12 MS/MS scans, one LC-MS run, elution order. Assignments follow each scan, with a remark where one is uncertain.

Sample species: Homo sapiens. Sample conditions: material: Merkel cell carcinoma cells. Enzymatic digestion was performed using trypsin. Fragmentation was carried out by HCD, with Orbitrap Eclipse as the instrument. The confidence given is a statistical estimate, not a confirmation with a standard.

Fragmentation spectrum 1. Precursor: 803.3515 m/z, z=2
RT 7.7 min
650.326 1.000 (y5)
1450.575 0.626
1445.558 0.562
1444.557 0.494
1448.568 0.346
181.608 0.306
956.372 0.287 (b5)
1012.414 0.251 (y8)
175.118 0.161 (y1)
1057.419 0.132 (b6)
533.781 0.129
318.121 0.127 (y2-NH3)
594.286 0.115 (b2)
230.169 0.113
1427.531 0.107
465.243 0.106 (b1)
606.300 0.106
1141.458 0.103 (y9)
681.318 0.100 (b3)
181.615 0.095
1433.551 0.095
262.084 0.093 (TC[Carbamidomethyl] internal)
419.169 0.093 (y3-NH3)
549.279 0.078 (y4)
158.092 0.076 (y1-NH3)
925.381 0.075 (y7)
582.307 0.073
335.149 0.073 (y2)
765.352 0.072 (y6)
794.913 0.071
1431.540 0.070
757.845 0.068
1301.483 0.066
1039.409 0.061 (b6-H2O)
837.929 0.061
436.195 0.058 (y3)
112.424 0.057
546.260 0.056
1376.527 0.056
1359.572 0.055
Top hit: [TMTpro]-C[Carbamidomethyl]ESC[Carbamidomethyl]DTLTC[Carbamidomethyl]R
Assignment confidence: secure, 99%
Modifications: a TMTpro tag on the N-terminus, carbamidomethylation on C1, carbamidomethylation on C4 and carbamidomethylation on C9 | Calculated monoisotopic mass: 1604.6918 Da | Protein: Transcription intermediary factor 1-beta (TRIM28, Q13263)

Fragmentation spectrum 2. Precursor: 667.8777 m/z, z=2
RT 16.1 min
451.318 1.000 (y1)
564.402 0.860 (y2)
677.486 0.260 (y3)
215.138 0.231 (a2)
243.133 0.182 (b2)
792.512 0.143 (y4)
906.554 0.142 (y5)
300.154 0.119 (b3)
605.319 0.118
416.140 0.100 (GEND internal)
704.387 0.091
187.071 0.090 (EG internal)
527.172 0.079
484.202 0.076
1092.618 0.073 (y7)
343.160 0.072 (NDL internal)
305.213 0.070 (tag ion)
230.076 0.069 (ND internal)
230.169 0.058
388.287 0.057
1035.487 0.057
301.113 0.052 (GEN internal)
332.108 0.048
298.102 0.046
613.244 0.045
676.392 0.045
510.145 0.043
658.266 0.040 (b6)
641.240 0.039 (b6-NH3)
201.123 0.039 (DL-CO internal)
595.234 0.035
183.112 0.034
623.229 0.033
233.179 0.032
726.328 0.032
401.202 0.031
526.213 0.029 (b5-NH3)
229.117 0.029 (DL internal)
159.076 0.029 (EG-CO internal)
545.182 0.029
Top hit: LEGENDLLK[TMTpro]
Assignment confidence: secure, 99%
Modifications: a TMTpro tag on K9 | Calculated monoisotopic mass: 1333.7414 Da | Protein: Calcium-binding and coiled-coil domain-containing protein 2 (CALCOCO2, Q13137)

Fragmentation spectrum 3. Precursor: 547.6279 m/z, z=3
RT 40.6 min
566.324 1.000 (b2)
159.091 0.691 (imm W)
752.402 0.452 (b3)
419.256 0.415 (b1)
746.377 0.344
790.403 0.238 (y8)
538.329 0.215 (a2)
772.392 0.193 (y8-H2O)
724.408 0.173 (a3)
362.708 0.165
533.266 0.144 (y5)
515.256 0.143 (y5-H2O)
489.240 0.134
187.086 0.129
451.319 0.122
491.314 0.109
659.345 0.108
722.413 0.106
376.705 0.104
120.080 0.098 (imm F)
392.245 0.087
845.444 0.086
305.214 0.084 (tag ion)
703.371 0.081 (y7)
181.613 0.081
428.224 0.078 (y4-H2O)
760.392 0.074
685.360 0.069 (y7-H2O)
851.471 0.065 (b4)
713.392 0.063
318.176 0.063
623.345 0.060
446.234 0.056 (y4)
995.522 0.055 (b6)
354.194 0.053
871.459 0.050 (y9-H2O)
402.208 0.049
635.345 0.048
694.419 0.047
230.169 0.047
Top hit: [TMTpro]-NFWVSGLSSTT[Dehydrated]R
Assignment confidence: outside chance, 35%
Runners-up: [TMTpro]-NFWVSGLSST[Dehydrated]TR (outside chance, 35%); [TMTpro]-NFWVSGLSS[Dehydrated]TTR (outside chance, 15%)
Protein: Scaffold attachment factor B1 (SAFB, Q15424)

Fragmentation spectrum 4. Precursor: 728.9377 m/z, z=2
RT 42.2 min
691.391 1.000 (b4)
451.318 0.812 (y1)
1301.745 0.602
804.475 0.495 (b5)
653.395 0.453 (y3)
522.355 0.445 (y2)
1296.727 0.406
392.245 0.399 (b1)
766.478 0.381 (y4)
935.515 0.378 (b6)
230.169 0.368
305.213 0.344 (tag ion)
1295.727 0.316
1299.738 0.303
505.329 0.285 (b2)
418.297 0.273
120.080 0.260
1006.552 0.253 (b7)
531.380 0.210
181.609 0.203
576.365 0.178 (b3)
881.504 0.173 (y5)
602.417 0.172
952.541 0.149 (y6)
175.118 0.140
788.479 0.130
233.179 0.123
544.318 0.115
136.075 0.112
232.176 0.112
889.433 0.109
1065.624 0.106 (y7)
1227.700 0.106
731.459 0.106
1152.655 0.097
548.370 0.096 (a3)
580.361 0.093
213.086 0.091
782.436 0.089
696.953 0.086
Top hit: [TMTpro]-SLADIMAK[TMTpro]
Assignment confidence: secure, 99%
Modifications: a TMTpro tag on the N-terminus and a TMTpro tag on K8 | Calculated monoisotopic mass: 1455.8616 Da | Protein: Large ribosomal subunit protein eL24 (RPL24, P83731)

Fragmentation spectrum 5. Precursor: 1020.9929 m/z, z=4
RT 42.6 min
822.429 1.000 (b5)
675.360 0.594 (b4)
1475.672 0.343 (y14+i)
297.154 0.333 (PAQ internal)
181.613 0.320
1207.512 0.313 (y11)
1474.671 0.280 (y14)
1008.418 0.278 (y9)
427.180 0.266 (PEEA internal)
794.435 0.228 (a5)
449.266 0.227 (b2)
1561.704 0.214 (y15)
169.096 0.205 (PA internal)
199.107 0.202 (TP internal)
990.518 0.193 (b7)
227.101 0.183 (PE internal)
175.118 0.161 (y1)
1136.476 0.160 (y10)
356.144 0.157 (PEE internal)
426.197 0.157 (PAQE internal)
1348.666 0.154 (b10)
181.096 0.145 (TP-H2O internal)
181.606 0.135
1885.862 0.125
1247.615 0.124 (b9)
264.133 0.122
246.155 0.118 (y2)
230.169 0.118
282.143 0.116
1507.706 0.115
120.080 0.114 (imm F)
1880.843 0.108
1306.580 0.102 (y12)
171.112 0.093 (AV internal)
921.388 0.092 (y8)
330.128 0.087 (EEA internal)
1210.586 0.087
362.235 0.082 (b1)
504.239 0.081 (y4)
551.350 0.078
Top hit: [TMTpro]-GSPEFPAQETPTTFPEEAPTVSPAVAQSNSSEEEAR as its M+2 isotope
Assignment confidence: probable, 90%
Modifications: a TMTpro tag on the N-terminus | Calculated monoisotopic mass: 4077.9252 Da | Protein: Protein PRRC2B (PRRC2B, Q5JSZ5)

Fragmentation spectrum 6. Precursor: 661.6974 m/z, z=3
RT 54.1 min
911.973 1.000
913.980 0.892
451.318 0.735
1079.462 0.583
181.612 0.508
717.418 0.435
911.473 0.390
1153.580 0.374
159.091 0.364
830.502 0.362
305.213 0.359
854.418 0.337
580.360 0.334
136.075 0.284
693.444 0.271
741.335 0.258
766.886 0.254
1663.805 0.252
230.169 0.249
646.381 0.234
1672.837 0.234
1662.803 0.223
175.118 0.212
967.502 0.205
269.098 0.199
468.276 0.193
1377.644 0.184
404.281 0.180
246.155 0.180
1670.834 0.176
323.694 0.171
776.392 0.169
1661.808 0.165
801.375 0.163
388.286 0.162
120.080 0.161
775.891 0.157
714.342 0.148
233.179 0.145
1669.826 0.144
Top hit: unknown

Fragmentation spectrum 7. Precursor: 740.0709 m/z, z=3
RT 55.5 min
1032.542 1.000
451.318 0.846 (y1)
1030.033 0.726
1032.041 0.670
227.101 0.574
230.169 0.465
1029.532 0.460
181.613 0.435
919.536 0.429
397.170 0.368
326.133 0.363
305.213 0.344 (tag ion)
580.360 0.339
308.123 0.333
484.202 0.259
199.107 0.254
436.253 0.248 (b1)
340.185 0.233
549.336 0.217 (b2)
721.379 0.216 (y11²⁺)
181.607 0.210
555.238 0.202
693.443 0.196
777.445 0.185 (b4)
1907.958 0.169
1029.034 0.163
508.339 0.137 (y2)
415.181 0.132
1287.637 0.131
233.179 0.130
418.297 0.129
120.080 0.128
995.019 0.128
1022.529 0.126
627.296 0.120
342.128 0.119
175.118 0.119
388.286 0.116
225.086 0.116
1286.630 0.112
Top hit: [TMTpro]-MLIDAQAEAAEQLGK[TMTpro], carrying a sodium ion in place of a proton (+21.982 Da) at an undetermined site
Assignment confidence: uncertain, 40%
Runners-up: something else (uncertain, 60%)

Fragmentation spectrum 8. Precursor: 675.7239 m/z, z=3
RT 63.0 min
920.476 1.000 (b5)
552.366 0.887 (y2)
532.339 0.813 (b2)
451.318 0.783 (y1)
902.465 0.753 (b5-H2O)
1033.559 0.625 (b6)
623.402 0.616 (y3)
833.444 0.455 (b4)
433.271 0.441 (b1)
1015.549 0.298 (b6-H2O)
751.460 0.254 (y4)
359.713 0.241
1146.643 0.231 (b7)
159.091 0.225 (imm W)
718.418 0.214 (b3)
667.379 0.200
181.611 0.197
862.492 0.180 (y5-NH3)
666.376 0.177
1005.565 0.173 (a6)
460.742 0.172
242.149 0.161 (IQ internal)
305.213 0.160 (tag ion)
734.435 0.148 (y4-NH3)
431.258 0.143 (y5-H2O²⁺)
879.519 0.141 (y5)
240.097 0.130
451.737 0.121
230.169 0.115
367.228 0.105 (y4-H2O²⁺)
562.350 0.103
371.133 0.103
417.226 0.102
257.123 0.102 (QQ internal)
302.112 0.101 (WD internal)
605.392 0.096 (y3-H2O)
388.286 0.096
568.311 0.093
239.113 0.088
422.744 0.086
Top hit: [TMTpro]-QVWDSIIQQATK[TMTpro]
Assignment confidence: secure, 99%
Modifications: a TMTpro tag on the N-terminus and a TMTpro tag on K12 | Calculated monoisotopic mass: 2024.1552 Da | Protein: Exportin-1 (XPO1, O14980)

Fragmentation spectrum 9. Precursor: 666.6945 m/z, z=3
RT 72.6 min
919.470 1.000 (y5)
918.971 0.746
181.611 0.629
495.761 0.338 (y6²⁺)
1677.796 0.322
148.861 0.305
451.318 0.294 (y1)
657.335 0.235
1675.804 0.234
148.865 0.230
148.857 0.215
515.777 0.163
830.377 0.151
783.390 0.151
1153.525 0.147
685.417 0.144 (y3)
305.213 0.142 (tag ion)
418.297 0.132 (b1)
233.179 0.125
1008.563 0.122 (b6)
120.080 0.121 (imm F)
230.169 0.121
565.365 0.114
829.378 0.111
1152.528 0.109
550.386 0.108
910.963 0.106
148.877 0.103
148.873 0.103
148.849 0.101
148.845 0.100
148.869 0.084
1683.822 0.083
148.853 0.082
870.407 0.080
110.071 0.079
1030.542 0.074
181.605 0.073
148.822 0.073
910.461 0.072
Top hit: [TMTpro]-LQSLFDAPDFSK[TMTpro] with a sodium ion in place of a proton (+21.982 Da) (unlocalised)
Assignment confidence: uncertain, 40%
Runners-up: something else (uncertain, 60%)

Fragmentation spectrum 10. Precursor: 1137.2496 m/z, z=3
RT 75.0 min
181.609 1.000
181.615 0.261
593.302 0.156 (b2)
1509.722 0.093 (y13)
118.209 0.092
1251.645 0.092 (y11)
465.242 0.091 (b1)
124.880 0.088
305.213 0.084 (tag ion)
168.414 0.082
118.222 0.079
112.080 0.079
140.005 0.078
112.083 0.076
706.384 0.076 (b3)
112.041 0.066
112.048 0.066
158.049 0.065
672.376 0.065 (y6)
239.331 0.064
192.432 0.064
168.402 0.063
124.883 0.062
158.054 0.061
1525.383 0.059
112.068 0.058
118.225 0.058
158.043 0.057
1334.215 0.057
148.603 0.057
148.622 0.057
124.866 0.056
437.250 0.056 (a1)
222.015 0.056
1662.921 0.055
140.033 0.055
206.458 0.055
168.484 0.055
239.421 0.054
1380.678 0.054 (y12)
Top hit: [TMTpro]-C[Carbamidomethyl]QILEEQDFK[TMTpro]EEDFGLFQLAGQR as its M+1 isotope
Assignment confidence: probable, 90%
Modifications: a TMTpro tag on the N-terminus, carbamidomethylation on C1 and a TMTpro tag on K10 | Calculated monoisotopic mass: 3407.7317 Da | Protein: Glomulin (GLMN, Q92990)

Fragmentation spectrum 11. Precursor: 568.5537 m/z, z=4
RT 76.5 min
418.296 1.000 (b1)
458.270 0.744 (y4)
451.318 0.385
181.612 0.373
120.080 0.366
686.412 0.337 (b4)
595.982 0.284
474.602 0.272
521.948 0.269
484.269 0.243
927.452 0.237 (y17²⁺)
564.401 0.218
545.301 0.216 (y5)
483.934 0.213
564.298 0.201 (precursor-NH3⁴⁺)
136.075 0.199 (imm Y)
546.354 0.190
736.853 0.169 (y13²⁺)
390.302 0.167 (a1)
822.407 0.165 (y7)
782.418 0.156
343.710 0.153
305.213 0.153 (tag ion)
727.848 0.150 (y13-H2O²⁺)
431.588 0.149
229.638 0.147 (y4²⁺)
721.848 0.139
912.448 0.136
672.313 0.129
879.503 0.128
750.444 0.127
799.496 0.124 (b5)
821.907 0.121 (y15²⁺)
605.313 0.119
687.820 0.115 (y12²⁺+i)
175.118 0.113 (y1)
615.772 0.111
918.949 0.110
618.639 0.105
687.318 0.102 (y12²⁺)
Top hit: [TMTpro]-LPNGLVIASLENYSPVSR plus a calcium ion in place of two protons (+37.947 Da), site not determined
Assignment confidence: probable, 90%
Protein: Cytochrome b-c1 complex subunit 2, mitochondrial (UQCRC2, P22695)

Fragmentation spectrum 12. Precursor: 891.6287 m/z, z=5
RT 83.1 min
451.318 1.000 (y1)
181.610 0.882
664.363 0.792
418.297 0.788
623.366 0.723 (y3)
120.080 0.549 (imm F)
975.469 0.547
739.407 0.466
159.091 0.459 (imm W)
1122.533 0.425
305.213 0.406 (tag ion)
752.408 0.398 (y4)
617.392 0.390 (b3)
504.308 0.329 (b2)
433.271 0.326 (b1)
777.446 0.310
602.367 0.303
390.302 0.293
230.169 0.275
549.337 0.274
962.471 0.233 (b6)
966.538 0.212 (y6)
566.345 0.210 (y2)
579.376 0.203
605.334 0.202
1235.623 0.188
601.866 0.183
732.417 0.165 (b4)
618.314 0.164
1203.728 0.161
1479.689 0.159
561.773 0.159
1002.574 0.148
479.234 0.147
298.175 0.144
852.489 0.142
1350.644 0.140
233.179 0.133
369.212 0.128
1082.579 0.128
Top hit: [TMTpro]-QAIDDDC[Carbamidomethyl]NQTGQMTAGFLDWPQGTFASQVTLEGDK[TMTpro] as its M+1 isotope
Assignment confidence: probable, 85%
Runners-up: something else (outside chance, 15%)
Modifications: a TMTpro tag on the N-terminus, carbamidomethylation on C7 and a TMTpro tag on K35 | Calculated monoisotopic mass: 4452.1135 Da | Protein: Electron transfer flavoprotein subunit beta (ETFB, P38117)